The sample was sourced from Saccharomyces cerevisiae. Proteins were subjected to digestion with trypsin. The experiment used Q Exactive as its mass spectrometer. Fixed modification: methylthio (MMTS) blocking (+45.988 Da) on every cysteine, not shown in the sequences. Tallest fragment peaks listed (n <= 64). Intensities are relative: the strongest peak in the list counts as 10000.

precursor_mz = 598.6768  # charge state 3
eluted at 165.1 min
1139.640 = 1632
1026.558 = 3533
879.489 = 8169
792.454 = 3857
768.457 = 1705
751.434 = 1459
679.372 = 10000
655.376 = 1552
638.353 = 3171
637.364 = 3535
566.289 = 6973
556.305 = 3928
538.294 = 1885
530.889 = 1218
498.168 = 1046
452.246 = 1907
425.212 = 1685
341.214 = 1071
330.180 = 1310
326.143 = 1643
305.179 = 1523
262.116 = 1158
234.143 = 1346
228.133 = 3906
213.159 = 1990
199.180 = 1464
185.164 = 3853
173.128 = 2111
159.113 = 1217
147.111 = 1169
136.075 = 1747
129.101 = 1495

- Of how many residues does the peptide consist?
  Residue count: 16.

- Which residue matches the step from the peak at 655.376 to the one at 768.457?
  For a gap of 113.081, the match is leucine or isoleucine (L/I), with residue mass 113.084.

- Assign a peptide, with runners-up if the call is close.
  - IVQNTVLFSLINFASK | 99%

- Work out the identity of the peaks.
  129.101 [y1-18]; 147.111 [y1]; 185.164 [a2]; 213.159 [b2]; 228.133 [internal VQ]; 234.143 [y2]; 262.116 [internal NF]; 305.179 [y3]; 341.214 [b3]; 452.246 [y4]; 538.294 [b5-18]; 556.305 [b5]; 566.289 [y5]; 637.364 [b6-18]; 638.353 [b6-17]; 655.376 [b6]; 679.372 [y6]; 751.434 [b7-17]; 768.457 [b7]; 792.454 [y7]; 879.489 [y8]; 1026.558 [y9]; 1139.640 [y10]

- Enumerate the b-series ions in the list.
  b2, b3, b5, b6 and b7.

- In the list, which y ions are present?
  y1, y2, y3, y4, y5, y6, y7, y8, y9 and y10.